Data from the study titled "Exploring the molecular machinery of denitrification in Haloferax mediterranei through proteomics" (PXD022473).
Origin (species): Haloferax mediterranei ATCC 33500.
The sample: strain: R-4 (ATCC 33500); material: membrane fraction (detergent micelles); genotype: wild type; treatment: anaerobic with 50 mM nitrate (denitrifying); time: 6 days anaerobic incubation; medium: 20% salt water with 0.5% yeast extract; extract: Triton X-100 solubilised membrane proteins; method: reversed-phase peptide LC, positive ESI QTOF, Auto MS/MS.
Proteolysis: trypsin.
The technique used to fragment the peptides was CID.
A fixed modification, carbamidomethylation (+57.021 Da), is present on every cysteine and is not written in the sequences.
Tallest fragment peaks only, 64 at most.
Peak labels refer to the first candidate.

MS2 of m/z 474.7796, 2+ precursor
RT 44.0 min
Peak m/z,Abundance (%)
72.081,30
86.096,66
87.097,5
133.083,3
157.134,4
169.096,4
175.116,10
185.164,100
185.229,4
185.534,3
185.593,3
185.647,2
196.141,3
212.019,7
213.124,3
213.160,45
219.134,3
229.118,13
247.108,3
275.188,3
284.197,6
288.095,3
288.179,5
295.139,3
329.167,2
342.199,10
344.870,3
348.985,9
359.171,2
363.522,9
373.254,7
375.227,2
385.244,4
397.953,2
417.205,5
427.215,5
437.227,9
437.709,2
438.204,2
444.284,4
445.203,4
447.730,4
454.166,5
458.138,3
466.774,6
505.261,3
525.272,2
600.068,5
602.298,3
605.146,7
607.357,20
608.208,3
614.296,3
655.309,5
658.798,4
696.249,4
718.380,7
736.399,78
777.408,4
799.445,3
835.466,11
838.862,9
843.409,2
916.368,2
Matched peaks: 72.081 Imm-V; 86.096 Imm-L/I; 175.116 y1; 185.164 a2; 213.160 b2; 229.118 int(VE); 342.199 b3; 373.254 y3; 444.284 y4; 505.261 b4; 607.357 y5; 718.380 y6-H2O; 736.399 y6; 835.466 y7
Proposed peptide: LVEYAVVR
Certainty: high
Modifications: none
Precursor error: +0.7 ppm
Explained intensity: 67%
Backbone bonds with an ion: 6 of 7
Residues whose order the peaks leave open: none